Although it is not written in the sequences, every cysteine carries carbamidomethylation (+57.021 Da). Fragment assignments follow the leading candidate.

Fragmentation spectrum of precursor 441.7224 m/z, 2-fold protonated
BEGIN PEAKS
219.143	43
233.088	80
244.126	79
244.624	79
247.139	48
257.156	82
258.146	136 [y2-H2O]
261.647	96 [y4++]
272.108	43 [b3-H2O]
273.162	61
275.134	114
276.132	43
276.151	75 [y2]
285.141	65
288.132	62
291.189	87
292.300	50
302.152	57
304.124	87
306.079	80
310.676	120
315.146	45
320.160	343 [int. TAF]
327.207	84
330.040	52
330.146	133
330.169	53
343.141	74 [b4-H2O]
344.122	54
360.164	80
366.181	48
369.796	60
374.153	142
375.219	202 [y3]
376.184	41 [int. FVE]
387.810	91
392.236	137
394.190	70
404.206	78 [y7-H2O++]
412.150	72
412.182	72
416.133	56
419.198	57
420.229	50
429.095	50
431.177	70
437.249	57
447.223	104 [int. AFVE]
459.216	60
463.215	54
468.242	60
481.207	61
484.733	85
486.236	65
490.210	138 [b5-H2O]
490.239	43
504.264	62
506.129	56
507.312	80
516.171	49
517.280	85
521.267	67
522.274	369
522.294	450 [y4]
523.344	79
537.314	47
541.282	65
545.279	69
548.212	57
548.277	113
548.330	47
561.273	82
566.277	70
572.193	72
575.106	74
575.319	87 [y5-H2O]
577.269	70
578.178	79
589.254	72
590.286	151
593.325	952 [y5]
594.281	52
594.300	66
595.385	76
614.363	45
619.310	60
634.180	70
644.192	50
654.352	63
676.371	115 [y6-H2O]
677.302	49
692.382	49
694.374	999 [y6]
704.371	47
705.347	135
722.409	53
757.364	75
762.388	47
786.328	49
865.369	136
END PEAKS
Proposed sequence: GMTAFVEK, probability 99%
Formula: C39H63N9O12S | Theoretical neutral mass: 881.4317 Da | Mass error: -1.6 ppm | Matched intensity: 39% | Bonds covered: 5 of 7 | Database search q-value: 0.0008 | From protein: enoyl-CoA hydratase (CCNA_00006, A0A0H3C490) | Residues: 247-254 | Species: Caulobacter vibrioides | Observed mass: 881.430 Da | Order taken from the database: G1-M2, E7-K8

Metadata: Source organism: Caulobacter vibrioides NA1000. The digesting enzyme was trypsin. Run on timsTOF Pro.